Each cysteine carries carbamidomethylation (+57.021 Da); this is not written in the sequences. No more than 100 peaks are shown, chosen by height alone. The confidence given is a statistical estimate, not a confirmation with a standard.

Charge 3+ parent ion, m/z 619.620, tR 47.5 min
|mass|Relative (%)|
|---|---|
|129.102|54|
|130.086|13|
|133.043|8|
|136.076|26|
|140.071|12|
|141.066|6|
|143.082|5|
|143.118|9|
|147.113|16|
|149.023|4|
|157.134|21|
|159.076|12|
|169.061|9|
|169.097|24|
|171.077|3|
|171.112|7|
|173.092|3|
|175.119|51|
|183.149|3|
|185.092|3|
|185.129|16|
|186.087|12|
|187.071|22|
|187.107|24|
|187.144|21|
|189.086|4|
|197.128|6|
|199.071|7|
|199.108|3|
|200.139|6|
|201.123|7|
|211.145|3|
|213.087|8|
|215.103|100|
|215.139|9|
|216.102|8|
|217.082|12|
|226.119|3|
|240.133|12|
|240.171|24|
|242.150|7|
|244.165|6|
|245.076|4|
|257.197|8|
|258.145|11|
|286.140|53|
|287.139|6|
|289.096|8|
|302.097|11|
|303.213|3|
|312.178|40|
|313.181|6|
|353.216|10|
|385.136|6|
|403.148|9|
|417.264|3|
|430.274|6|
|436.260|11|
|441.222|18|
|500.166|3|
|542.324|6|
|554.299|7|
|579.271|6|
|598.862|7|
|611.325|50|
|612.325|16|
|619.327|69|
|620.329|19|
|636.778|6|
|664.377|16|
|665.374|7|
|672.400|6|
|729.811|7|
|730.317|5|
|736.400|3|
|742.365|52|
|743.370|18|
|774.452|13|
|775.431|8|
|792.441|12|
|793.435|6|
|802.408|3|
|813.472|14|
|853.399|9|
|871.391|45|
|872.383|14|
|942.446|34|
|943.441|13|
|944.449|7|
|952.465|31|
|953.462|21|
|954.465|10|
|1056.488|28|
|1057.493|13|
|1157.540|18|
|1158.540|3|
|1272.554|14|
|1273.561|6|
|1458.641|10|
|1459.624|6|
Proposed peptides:
#1 VDALGEDTNAEMGLEHR - confident, 99%
Formula: C75H121N23O30S
Calculated monoisotopic mass: 1855.8370 Da
Measured neutral mass: 1855.838 Da
Order not fixed by the main ion series: V1-D2, G5-E6, A10-E11
Fragment matches:
143.118  internal LG-CO
157.134  internal AL-CO
159.076  internal DA-CO
171.112  internal LG
175.119  y1
185.129  internal AL
186.087  internal NA
187.071  internal DA
187.107  a2
189.086  internal DT-CO
199.071  internal DT-H2O
215.103  b2
217.082  internal DT
242.150  internal ALG
245.076  internal ED
258.145  a3
286.140  b3
302.097  internal GED
312.178  y2
313.181  y2 13C
403.148  internal GEDT
441.222  y3
554.299  y4
579.271  y10^2+
611.325  y5
612.325  y5 13C
729.811  y13^2+
730.317  y13^2+ 13C
742.365  y6
743.370  y6 13C
853.399  y7-H2O
942.446  y8
1056.488  y9
1057.493  y9 13C
1157.540  y10
1158.540  y10 13C
1272.554  y11
1273.561  y11 13C

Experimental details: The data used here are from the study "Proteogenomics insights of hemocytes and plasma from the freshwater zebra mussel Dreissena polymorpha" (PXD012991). Species: Dreissena polymorpha. enzyme=trypsin. The peptides were measured on Q Exactive.